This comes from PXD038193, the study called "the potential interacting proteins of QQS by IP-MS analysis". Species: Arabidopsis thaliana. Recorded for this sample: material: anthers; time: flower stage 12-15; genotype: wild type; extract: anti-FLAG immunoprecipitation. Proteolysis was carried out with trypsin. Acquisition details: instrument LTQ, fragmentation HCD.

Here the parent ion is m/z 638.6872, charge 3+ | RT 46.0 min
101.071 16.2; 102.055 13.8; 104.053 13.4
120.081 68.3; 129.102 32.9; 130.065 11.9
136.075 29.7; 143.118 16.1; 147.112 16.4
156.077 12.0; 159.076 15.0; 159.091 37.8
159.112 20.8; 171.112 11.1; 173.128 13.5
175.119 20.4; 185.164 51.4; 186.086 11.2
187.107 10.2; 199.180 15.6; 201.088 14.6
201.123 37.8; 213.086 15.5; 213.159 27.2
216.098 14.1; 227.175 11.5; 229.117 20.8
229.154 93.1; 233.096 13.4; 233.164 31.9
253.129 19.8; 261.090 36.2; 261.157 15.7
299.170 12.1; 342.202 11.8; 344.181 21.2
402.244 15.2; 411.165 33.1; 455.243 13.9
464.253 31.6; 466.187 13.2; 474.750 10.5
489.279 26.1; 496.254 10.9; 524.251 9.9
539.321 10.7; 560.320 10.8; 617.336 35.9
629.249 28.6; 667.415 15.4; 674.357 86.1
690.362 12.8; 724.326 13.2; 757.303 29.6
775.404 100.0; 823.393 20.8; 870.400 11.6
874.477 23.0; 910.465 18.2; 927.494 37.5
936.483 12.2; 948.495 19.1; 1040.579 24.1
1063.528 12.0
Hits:
  MEIKPGLSALVTGGASGIGR	99%
Chemical formula: C82H144N24O26S
Monoisotopic mass: 1913.0404 Da
Error: -0.3 ppm
Intensity explained: 37%
Bond coverage: 10 of 19
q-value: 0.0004
Identified fragments:
101.071 16.2 "unassigned"; 102.055 13.8 "imm(E)"; 104.053 13.4 "imm(M)"
120.081 68.3 "unassigned"; 129.102 32.9 "unassigned"; 130.065 11.9 "unassigned"
136.075 29.7 "unassigned"; 143.118 16.1 "unassigned"; 147.112 16.4 "unassigned"
156.077 12.0 "unassigned"; 159.076 15.0 "unassigned"; 159.091 37.8 "unassigned"
159.112 20.8 "unassigned"; 171.112 11.1 "unassigned"; 173.128 13.5 "unassigned"
175.119 20.4 "y1"; 185.164 51.4 "unassigned"; 186.086 11.2 "int. GGA"
187.107 10.2 "unassigned"; 199.180 15.6 "unassigned"; 201.088 14.6 "unassigned"
201.123 37.8 "unassigned"; 213.086 15.5 "unassigned"; 213.159 27.2 "unassigned"
216.098 14.1 "int. TGG"; 227.175 11.5 "unassigned"; 229.117 20.8 "unassigned"
229.154 93.1 "unassigned"; 233.096 13.4 "a2"; 233.164 31.9 "unassigned"
253.129 19.8 "unassigned"; 261.090 36.2 "b2"; 261.157 15.7 "unassigned"
299.170 12.1 "unassigned"; 342.202 11.8 "unassigned"; 344.181 21.2 "unassigned"
402.244 15.2 "y4"; 411.165 33.1 "unassigned"; 455.243 13.9 "b9-18^2"
464.253 31.6 "b9^2"; 466.187 13.2 "unassigned"; 474.750 10.5 "unassigned"
489.279 26.1 "y5"; 496.254 10.9 "unassigned"; 524.251 9.9 "unassigned"
539.321 10.7 "int. PGLSAL"; 560.320 10.8 "y6"; 617.336 35.9 "y7"
629.249 28.6 "unassigned"; 667.415 15.4 "unassigned"; 674.357 86.1 "y8"
690.362 12.8 "unassigned"; 724.326 13.2 "unassigned"; 757.303 29.6 "unassigned"
775.404 100.0 "y9"; 823.393 20.8 "unassigned"; 870.400 11.6 "unassigned"
874.477 23.0 "y10"; 910.465 18.2 "b9-17"; 927.494 37.5 "b9"
936.483 12.2 "unassigned"; 948.495 19.1 "unassigned"; 1040.579 24.1 "b10"
1063.528 12.0 "unassigned"